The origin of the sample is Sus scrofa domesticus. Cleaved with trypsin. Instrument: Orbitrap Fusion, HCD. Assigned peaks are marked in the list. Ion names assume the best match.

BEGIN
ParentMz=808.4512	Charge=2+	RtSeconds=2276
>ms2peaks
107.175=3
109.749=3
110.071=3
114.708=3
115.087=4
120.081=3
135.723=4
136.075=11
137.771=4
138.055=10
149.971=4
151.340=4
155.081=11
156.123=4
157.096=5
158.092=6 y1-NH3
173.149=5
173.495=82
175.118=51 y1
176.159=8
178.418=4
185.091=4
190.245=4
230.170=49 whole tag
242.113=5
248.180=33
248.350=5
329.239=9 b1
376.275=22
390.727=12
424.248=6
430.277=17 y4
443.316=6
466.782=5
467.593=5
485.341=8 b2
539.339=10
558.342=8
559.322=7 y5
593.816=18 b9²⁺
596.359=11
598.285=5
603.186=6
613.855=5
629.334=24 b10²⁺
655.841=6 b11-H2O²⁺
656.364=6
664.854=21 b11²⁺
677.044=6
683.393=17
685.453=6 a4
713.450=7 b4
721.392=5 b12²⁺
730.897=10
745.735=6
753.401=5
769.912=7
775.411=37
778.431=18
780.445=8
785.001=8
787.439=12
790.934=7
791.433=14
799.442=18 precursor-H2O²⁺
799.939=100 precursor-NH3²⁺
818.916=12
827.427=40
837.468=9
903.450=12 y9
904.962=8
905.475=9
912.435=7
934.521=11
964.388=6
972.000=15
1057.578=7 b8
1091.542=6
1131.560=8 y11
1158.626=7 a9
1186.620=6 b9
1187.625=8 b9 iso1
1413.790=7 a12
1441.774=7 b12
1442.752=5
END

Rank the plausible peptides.
- [TMT6plex]-VRVEASGEEAALR [0.99]

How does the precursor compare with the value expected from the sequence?
The error is -0.9 ppm, given a calculated m/z of 808.4519.

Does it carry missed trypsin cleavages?
1 (after R2).

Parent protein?
Obscurin (OBSCN, A0A8W4FKS7), residues 157 to 169; number of other genes with the same peptide: 1.